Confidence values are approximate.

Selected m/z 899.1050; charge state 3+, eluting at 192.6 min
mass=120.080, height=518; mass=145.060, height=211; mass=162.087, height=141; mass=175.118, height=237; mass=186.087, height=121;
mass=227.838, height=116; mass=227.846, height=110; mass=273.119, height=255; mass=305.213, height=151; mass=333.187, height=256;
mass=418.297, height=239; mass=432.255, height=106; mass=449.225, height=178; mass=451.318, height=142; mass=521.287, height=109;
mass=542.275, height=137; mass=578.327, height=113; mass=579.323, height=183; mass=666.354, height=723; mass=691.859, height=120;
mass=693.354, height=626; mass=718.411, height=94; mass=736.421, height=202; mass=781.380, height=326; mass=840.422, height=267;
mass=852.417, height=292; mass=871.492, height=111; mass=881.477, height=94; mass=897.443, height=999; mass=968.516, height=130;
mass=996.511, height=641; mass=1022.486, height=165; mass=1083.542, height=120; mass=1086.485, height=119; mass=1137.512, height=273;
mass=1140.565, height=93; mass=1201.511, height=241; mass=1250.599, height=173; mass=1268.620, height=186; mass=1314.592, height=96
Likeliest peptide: [+304.2071]-LC[+57.0215]DFGVSGQLIDSM[+15.9949]AN[+0.9840]SFVGTR
Probability correct: 99%
Other candidates: none
Calculated monoisotopic mass: 2694.2954 Da; Measured neutral mass: 2694.293 Da
Assigned peaks:
175.118,y1 +R
333.187,y3 +GT
432.255,y4 +V
579.323,y5 +F
666.354,y6 +S
781.380,y7 +N[+0.9840]
852.417,y8 +A
1086.485,y10 +SM[+15.9949]
1201.511,y11 +D
1314.592,y12 +I
418.297,b1 +[+304.2071]-L
578.327,b2 +C[+57.0215]
693.354,b3 +D
840.422,b4 +F
897.443,b5 +G
996.511,b6 +V
1083.542,b7 +S
1140.565,b8 +G
1268.620,b9 +Q
1022.486,y10-CH4SO
1137.512,y11-CH4SO
1250.599,y12-CH4SO
968.516,a6
145.060,internal-SG
186.087,internal-GQ
273.119,internal-SGQ
120.080,Imm-F
305.213,whole tag

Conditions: In terms of species, the sample is from Homo sapiens. Digest: trypsin. Peptides were fragmented with HCD.